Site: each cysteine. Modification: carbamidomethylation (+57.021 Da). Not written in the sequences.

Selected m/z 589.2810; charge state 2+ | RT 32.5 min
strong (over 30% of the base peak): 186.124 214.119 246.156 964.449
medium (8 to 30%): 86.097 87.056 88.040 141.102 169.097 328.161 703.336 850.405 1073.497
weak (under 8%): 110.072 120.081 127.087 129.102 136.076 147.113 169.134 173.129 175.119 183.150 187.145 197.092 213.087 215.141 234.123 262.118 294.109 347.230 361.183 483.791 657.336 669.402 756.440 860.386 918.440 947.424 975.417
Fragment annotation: 175.119 = y1, 246.156 = y2, 361.183 = y3, 703.336 = y6, 850.405 = y7, 964.449 = y8, 214.119 = b2, 328.161 = b3, 947.424 = y8-NH3, 197.092 = b2-NH3, 87.056 = a1, 186.124 = a2, 234.123 = int. NF-CO, 262.118 = int. NF, 86.097 = imm(L/I), 88.040 = imm(D), 120.081 = imm(F)
Interpretation: NVNFNS[+27.9949]LDAR
ID confidence: fairly confident, 85%
Chemical formula: C49H76N16O18
Share of listed intensity explained: 77%
Taxon: Psylliodes chrysocephalus
Observed mass: 1176.547 Da

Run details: Material from Psylliodes chrysocephalus was analysed. Proteins were subjected to digestion with trypsin. How were the spectra acquired? On Q Exactive, using HCD.